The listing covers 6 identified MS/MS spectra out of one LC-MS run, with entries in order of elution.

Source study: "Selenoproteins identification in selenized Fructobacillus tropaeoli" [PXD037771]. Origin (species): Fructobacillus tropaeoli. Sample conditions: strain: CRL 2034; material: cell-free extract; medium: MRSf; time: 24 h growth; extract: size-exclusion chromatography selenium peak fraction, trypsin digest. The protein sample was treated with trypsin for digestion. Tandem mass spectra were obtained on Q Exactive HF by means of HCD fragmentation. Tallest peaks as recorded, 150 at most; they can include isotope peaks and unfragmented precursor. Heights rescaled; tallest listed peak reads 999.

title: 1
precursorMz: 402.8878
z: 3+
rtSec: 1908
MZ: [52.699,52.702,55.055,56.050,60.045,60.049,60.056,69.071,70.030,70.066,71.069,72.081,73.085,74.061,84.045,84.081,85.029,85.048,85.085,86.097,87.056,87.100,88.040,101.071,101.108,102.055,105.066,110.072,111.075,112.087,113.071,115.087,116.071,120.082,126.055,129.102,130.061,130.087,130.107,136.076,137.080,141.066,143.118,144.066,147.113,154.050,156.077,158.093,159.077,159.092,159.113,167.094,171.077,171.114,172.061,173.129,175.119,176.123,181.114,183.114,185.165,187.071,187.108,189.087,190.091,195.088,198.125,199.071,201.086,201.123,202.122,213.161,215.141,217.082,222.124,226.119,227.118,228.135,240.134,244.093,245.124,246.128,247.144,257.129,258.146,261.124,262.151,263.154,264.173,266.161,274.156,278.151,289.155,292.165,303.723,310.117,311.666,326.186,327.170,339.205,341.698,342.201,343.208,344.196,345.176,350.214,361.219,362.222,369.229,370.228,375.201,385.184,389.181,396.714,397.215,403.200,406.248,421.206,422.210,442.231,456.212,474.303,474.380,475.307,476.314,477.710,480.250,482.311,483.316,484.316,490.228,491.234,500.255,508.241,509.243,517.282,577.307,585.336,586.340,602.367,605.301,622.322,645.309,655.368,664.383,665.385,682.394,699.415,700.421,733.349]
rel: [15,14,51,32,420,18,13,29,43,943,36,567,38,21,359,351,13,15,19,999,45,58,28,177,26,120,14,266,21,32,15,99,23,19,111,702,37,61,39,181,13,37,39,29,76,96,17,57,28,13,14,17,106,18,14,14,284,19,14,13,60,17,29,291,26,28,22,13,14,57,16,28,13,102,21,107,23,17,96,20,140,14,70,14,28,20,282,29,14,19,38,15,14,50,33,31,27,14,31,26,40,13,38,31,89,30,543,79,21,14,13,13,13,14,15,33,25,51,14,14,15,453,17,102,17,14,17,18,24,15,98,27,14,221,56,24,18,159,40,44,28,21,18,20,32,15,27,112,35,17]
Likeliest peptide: SEKYPQLVSR
Estimated probability: 0.99
Alternatives: none close
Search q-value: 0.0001
From protein: Peptidase T (pepT, A0ABN9YQ02)
Order not shown by the fragments: S1-E2
What each peak is: a1 = 60.045, P immonium = 70.066, P immonium iso1 = 71.069, V immonium = 72.081, V immonium iso1 = 73.085, E-18 immonium = 84.045, K-17 immonium = 84.081, E-18 immonium iso1 = 85.048, K-17 immonium iso1 = 85.085, L/I immonium = 86.097, L/I immonium iso1 = 87.100, Q immonium = 101.071, K immonium = 101.108, E immonium = 102.055, R-17 immonium = 112.087, Y immonium = 136.076, Y immonium iso1 = 137.080, y1-17 = 158.093, internal VS-28 = 159.113, y1 = 175.119, y1 iso1 = 176.123, y3(2+) = 181.114, internal LV-28 = 185.165, internal VS = 187.108, a2 = 189.087, a2 iso1 = 190.091, internal PQ-28 = 198.125, b2-18 = 199.071, internal LV = 213.161, b2 = 217.082, internal PQ = 226.119, internal EK-18 = 240.134, y2-17 = 245.124, y2-17 iso1 = 246.128, internal EK = 258.146, internal YP = 261.124, y2 = 262.151, y2 iso1 = 263.154, internal KY-28 = 264.173, internal KY = 292.165, b3-18 = 327.170, internal PQL = 339.205, y6-17(2+) = 341.698, y6-17(2+) iso1 = 342.201, y3-18 = 343.208, y3-17 = 344.196, b3 = 345.176, y6(2+) = 350.214, y3 = 361.219, y3 iso1 = 362.222, internal YPQ = 389.181, precursor-17(3+) = 397.215, internal EKY-18 = 403.200, internal EKY = 421.206, internal EKY iso1 = 422.210, y4 = 474.303, y4 iso1 = 475.307, y4 iso2 = 476.314, b4-18 = 490.228, b4-18 iso1 = 491.234, b4 = 508.241, b4 iso1 = 509.243, y5-17 = 585.336, y5-17 iso1 = 586.340, y5 = 602.367, y6-17 = 682.394, y6 = 699.415, y6 iso1 = 700.421, b6 = 733.349

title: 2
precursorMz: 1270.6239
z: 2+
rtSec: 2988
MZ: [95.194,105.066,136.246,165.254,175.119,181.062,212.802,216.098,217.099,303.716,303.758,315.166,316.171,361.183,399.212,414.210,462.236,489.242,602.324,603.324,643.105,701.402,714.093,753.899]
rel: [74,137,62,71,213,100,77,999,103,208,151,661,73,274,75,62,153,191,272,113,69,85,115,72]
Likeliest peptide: SQVFSTAEDNQPAVDIHVLQGER
Estimated probability: 0.90
Alternatives: none close
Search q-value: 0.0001
From protein: Chaperone protein DnaK (dnaK, A0ABN9YJH5)
Order not shown by the fragments: S1-Q2, S5-H17, G21-E22
What each peak is: y1 = 175.119, b2 = 216.098, b2 iso1 = 217.099, b3 = 315.166, b3 iso1 = 316.171, y3 = 361.183, b4 = 462.236, y4 = 489.242, y5 = 602.324, y5 iso1 = 603.324, y6 = 701.402

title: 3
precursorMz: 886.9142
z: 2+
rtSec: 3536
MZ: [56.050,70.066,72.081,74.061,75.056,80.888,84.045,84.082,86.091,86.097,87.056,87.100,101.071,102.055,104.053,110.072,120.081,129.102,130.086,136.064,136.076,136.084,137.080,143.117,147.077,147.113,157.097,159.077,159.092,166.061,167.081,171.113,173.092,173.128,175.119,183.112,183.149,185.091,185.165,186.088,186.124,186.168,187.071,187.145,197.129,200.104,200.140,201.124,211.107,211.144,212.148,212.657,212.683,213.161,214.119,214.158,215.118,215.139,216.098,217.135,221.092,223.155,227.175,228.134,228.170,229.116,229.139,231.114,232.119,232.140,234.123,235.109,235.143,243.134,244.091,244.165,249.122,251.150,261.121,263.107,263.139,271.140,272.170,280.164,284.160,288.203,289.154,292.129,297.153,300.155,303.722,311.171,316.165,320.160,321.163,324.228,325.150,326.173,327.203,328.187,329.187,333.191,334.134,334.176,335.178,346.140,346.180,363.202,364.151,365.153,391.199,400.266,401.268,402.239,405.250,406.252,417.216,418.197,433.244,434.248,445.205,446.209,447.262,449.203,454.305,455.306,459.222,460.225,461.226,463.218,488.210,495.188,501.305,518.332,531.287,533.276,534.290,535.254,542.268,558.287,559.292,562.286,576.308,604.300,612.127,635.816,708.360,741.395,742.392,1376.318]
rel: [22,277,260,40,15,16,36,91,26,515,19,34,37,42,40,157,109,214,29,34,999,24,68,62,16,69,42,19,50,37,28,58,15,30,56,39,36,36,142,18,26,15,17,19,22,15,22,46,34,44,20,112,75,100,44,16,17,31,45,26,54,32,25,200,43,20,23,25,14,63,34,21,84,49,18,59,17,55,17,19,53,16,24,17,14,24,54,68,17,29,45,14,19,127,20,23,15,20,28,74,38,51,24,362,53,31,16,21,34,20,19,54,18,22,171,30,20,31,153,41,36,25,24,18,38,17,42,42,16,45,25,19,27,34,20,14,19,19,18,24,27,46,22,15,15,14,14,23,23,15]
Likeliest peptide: LGYVIEPGDM(+15.99)FSDWK
Estimated probability: 0.90
Alternatives: none close
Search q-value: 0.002
From protein: site-specific DNA-methyltransferase (adenine-specific) (R53137_KAKDMLNK_01137, A0ABN9YXN4)
Order not shown by the fragments: L1-G2, I5-F11, S12-D13
What each peak is: P immonium = 70.066, V immonium = 72.081, E-18 immonium = 84.045, K-17 immonium = 84.082, L/I immonium = 86.097, L/I immonium iso1 = 87.100, E immonium = 102.055, M immonium = 104.053, F immonium = 120.081, y1-18 = 129.102, y1-17 = 130.086, Y immonium = 136.076, Y immonium iso1 = 137.080, a2 = 143.117, y1 = 147.113, W immonium = 159.092, b2 = 171.113, internal VI-28 = 185.165, internal VI-28 iso1 = 186.168, internal VI = 213.161, internal IE-28 = 215.139, internal GY = 221.092, internal FS = 235.109, internal YV-28 = 235.143, internal IE = 243.134, internal YV = 263.139, b3-18 = 316.165, internal GYV = 320.160, internal GYV iso1 = 321.163, y2 = 333.191, b3 = 334.176, b3 iso1 = 335.178, a4 = 405.250, a4 iso1 = 406.252, b4 = 433.244, b4 iso1 = 434.248, y4 = 535.254

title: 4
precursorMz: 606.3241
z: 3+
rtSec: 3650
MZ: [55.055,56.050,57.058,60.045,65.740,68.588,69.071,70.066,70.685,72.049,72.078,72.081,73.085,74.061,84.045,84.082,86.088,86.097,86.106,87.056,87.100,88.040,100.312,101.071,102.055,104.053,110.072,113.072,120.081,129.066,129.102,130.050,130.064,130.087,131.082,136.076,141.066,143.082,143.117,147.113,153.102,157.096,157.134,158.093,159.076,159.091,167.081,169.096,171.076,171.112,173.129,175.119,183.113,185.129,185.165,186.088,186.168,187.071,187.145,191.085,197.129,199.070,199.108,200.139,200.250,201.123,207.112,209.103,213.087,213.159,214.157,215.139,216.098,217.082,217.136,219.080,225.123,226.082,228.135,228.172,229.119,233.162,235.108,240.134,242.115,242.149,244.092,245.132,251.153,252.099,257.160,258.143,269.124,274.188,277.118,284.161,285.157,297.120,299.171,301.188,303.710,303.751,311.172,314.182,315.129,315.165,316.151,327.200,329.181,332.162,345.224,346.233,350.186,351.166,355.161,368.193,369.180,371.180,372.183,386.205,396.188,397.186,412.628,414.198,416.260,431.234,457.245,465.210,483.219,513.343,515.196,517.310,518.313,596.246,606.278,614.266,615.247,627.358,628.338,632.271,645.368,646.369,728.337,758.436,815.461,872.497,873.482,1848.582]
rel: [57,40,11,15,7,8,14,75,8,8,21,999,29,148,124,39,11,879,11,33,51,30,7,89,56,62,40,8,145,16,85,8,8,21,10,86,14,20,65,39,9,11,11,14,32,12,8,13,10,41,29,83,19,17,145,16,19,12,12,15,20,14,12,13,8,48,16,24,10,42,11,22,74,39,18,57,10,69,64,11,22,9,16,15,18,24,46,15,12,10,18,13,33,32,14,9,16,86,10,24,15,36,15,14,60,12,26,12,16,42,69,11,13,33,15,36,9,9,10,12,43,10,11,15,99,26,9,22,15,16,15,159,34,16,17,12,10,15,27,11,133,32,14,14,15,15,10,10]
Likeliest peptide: ENAVSMLVTGGLQTAAVR
Estimated probability: 0.99
Alternatives: none close
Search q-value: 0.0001
Order not shown by the fragments: E1-N2, S5-M6, L7-T9, G10-L12
What each peak is: S immonium = 60.045, V immonium = 72.081, V immonium iso1 = 73.085, T immonium = 74.061, E-18 immonium = 84.045, L/I immonium = 86.097, N immonium = 87.056, L/I immonium iso1 = 87.100, Q immonium = 101.071, a1 = 102.055, M immonium = 104.053, internal TG-28 = 131.082, internal TG-18 = 141.066, internal AA = 143.082, internal AV-28 = 143.117, y1-17 = 158.093, internal TG = 159.076, internal AV = 171.112, internal VT-28 = 173.129, y1 = 175.119, internal VT-18 = 183.113, internal LV-28 = 185.165, internal NA = 186.088, internal LV-28 iso1 = 186.168, internal SM-28 = 191.085, internal VT = 201.123, internal LV = 213.159, internal LQ-28 = 214.157, a2 = 216.098, internal ML-28 = 217.136, internal SM = 219.080, b2-18 = 226.082, internal GGL = 228.135, internal AVS-18 = 240.134, internal LQ = 242.149, b2 = 244.092, internal ML = 245.132, y2-17 = 257.160, internal AVS = 258.143, y2 = 274.188, internal NAV = 285.157, b3-18 = 297.120, internal GLQ = 299.171, y6-18(2+) = 314.182, b3 = 315.129, internal VTGG = 315.165, internal TGGL = 329.181, internal SML = 332.162, y3 = 345.224, a4 = 386.205, b4-18 = 396.188, b4 = 414.198, y4 = 416.260, internal VSML = 431.234, b5-18 = 483.219, y5 = 517.310, y5 iso1 = 518.313, b6-18 = 614.266, b6-17 = 615.247, y6-18 = 627.358, y6-17 = 628.338, b6 = 632.271, y6 = 645.368, y6 iso1 = 646.369, y9 = 872.497

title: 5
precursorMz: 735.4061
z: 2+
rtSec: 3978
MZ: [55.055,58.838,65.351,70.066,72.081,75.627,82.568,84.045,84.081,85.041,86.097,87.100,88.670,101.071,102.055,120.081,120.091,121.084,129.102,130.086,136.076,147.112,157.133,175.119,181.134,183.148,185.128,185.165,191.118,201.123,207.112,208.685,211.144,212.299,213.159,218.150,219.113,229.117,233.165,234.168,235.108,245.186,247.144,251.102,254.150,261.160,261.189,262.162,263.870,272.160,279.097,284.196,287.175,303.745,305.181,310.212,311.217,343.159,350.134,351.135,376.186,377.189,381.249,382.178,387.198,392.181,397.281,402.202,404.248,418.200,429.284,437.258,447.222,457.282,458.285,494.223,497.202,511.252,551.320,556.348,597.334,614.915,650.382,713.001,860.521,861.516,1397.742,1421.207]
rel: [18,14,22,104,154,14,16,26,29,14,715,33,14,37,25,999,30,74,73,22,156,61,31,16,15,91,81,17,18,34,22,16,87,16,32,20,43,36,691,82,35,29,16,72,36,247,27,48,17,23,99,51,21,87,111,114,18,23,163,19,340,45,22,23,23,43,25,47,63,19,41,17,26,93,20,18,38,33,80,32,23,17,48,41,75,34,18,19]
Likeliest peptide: FLDYAPIVFVSAK
Estimated probability: 0.99
Alternatives: none close
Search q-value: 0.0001
From protein: GTPase Der (der, A0ABM9MLR9)
Order not shown by the fragments: F1-L2, Y4-A5, P6-I7
What each peak is: P immonium = 70.066, V immonium = 72.081, K-17 immonium = 84.081, L/I immonium = 86.097, L/I immonium iso1 = 87.100, F immonium = 120.081, F immonium iso1 = 121.084, y1-18 = 129.102, y1-17 = 130.086, Y immonium = 136.076, y1 = 147.112, internal PI-28 = 183.148, internal IV-28 = 185.165, y2-17 = 201.123, internal YA-28 = 207.112, internal PI = 211.144, internal IV = 213.159, y2 = 218.150, internal LD = 229.117, a2 = 233.165, a2 iso1 = 234.168, internal YA = 235.108, internal VF = 247.144, internal DY-28 = 251.102, b2 = 261.160, b2 iso1 = 262.162, internal DY = 279.097, y3-18 = 287.175, y3 = 305.181, internal PIV = 310.212, internal PIV iso1 = 311.217, internal DYA = 350.134, internal DYA iso1 = 351.135, b3 = 376.186, b3 iso1 = 377.189, internal APIV = 381.249, internal LDY = 392.181, y4 = 404.248, y9-18(2+) = 457.282, y5 = 551.320, internal PIVFV = 556.348, y6 = 650.382, y8 = 860.521

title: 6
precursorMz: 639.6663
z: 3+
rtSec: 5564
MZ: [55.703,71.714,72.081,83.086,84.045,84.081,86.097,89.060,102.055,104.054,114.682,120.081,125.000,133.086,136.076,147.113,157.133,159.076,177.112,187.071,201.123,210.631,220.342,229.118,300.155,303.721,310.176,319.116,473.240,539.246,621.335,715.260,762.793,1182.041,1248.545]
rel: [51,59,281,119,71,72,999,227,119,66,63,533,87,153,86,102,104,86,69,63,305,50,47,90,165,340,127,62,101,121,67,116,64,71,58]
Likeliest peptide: DAIQALVLFAEMAAYYK
Estimated probability: 0.90
Alternatives: none close
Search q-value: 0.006
Order not shown by the fragments: D1-A2, Q4-A14
What each peak is: V immonium = 72.081, E-18 immonium = 84.045, K-17 immonium = 84.081, L/I immonium = 86.097, E immonium = 102.055, M immonium = 104.054, F immonium = 120.081, Y immonium = 136.076, y1 = 147.113, a2 = 159.076, b2 = 187.071, b3 = 300.155, y2 = 310.176, y3 = 473.240